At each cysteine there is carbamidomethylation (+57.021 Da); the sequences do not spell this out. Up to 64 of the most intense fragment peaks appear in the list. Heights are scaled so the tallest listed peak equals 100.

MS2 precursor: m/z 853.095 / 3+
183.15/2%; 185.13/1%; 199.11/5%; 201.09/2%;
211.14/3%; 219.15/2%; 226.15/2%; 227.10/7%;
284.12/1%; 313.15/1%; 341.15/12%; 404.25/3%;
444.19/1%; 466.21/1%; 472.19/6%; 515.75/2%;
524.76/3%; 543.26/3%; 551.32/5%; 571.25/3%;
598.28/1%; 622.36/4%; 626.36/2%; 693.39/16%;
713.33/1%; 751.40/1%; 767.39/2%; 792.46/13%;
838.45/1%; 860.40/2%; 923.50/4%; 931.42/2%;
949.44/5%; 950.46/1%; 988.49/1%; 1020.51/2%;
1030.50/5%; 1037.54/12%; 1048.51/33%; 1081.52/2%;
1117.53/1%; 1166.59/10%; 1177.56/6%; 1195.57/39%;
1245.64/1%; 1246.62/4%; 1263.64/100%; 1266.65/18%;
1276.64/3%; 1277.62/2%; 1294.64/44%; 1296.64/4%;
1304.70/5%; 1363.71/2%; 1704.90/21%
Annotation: 185.13 is int AL; 199.11 is int PE-CO; 201.09 is b2; 227.10 is int PE; 341.15 is int PEN; 404.25 is y3; 466.21 is b8-H2O 2+; 472.19 is int PENM; 515.75 is b9-H2O 2+; 524.76 is b9 2+; 551.32 is y4; 571.25 is int PENMV; 622.36 is y5; 693.39 is y6; 792.46 is y7; 923.50 is y8; 931.42 is b8-H2O; 949.44 is b8; 1020.51 is y9-NH3; 1030.50 is b9-H2O; 1037.54 is y9; 1048.51 is b9; 1166.59 is y10; 1177.56 is b10-H2O; 1195.57 is b10; 1246.62 is y11-NH3; 1263.64 is y11; 1266.65 is a11; 1276.64 is b11-H2O; 1277.62 is b11-NH3; 1294.64 is b11
Putative IDs:
- EALDNRYSVFVPENMVAAFKEK, 0.99
Modified residues: none
Chemical formula: C115H177N29O35S
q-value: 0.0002
From protein: Putative glyceraldehyde-3-phosphate dehydrogenase, phosphorylating (gap, A0A060HNE8)
Residues: 74-95
Protein's organism: Nitrososphaera viennensis
Neutral mass: 2556.263 Da

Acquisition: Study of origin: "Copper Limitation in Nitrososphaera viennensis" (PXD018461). Material from Nitrososphaera viennensis EN76 was analysed. Sample conditions: strain: EN76; material: cells; treatment: copper limitation (TETA chelator); time: 13 days; extract: TRIzol protein extract. The digest was prepared with trypsin. Note that the instrument was Q Exactive Plus. These are deconvoluted peaks, so an ion of higher charge, the precursor included, can appear at its 1+ m/z.